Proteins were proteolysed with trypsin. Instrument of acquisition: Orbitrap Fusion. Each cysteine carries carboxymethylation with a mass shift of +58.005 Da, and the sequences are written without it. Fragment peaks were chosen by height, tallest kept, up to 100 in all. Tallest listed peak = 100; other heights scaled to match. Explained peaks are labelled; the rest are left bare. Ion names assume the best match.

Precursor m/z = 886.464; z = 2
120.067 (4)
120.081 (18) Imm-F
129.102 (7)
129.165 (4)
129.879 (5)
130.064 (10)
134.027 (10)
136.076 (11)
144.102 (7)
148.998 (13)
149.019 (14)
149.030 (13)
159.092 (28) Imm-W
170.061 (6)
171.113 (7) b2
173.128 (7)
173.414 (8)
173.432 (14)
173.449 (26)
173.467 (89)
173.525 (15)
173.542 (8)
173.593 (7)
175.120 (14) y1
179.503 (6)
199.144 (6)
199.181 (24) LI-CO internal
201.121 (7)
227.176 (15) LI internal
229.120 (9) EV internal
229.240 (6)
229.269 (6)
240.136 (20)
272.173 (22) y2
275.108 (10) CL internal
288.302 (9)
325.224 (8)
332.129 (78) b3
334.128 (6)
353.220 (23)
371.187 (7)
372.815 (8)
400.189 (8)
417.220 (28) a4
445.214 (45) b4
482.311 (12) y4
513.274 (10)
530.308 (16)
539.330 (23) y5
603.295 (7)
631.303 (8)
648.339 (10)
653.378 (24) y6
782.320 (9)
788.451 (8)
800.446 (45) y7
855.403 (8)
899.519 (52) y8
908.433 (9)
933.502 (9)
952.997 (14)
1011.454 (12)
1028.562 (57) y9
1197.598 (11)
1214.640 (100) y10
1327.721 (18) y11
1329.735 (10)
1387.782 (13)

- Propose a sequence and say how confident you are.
  LGCLIWEVFNGPLPR
Probability: 99%